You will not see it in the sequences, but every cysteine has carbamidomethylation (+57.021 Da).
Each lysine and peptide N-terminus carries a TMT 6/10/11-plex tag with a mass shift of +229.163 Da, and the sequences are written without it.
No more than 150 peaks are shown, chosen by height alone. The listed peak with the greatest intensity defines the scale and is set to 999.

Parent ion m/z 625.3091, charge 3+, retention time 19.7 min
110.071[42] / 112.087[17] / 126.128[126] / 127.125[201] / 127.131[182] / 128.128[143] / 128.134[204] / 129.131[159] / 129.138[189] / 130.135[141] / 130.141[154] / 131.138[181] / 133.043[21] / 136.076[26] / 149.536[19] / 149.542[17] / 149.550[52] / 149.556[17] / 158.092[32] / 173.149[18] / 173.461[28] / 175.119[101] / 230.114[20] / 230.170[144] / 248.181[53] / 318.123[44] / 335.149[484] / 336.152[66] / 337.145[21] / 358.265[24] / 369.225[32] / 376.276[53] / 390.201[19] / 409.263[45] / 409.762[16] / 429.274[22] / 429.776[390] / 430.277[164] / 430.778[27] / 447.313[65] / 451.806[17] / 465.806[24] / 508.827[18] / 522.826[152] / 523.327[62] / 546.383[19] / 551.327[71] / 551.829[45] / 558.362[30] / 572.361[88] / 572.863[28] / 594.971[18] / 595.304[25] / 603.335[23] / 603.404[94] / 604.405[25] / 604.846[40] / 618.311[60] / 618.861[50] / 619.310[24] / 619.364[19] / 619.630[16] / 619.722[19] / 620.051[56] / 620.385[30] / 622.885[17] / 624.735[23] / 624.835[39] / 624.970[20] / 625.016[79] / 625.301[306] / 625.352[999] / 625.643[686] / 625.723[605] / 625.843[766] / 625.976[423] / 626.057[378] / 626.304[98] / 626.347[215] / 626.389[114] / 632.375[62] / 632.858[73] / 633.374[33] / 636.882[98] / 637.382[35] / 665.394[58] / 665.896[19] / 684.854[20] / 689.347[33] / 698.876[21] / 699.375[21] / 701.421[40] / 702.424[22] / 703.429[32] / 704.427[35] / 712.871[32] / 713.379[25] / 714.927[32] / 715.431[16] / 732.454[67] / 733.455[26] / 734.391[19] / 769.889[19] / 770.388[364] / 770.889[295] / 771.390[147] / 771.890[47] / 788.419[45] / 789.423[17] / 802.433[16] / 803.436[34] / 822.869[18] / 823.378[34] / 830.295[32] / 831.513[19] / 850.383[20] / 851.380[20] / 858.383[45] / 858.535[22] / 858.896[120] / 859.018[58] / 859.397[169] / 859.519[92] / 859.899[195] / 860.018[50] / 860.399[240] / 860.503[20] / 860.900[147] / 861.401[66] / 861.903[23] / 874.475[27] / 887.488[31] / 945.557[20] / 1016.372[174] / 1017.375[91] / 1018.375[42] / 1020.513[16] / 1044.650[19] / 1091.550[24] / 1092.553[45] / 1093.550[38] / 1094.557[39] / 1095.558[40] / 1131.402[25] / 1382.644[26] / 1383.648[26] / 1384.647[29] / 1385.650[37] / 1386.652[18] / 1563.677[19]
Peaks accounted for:
- 112.087: immonium R-NH3
- 126.128: reporter ion
- 127.125: reporter ion
- 127.131: reporter ion
- 128.128: reporter ion
- 128.134: reporter ion
- 129.131: reporter ion
- 129.138: reporter ion
- 130.135: reporter ion
- 130.141: reporter ion
- 131.138: reporter ion
- 133.043: immonium C(cam)
- 136.076: immonium Y
- 158.092: y1-NH3+
- 175.119: y1+
- 230.170: intact tag
- 318.123: y2-NH3+
- 335.149: y2+
- 336.152: y2+ isotope
- 429.776: b4++
- 430.277: b4++ isotope
- 430.778: b4++ 2nd isotope
- 551.327: b6++
- 551.829: b6++ isotope
- 572.361: KVD internal
- 619.630: parent-NH3+++
- 632.858: b7++
- 712.871: b8++
- 713.379: b8++ isotope
- 770.388: b9++
- 770.889: b9++ isotope
- 771.390: b9++ 2nd isotope
- 771.890: b9++ 3rd isotope
- 830.295: y6+
- 1016.372: y7+
- 1017.375: y7+ isotope
- 1018.375: y7+ 2nd isotope
- 1131.402: y8+
Best match: GKVDWGYCDCR
Probability correct: 0.99
Runners-up: none found
Mods: only the fixed ones
Formula: C75[13C]8H126N20[15N]2O23S2
Monoisotopic mass: 1872.9017 Da
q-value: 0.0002
Source protein: Neurotrypsin (PRSS12, P56730)
Residues: 156-166
Species: Homo sapiens
Observed mass: 1872.905 Da
Probably mixed in: CLDAVVSTR, charge 2, m/z 625.34; its peaks: b3+ 618.311, y6+ 632.375, b4+ 689.347, b5+ 788.419, b6+ 887.488

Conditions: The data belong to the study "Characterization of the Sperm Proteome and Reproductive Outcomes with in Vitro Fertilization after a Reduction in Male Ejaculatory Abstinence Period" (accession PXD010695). Source species: Homo sapiens. Experimental condition: material: sperm from semen; clinical group: normal. Protease used: trypsin. Recorded with HCD fragmentation (instrument: Orbitrap Fusion).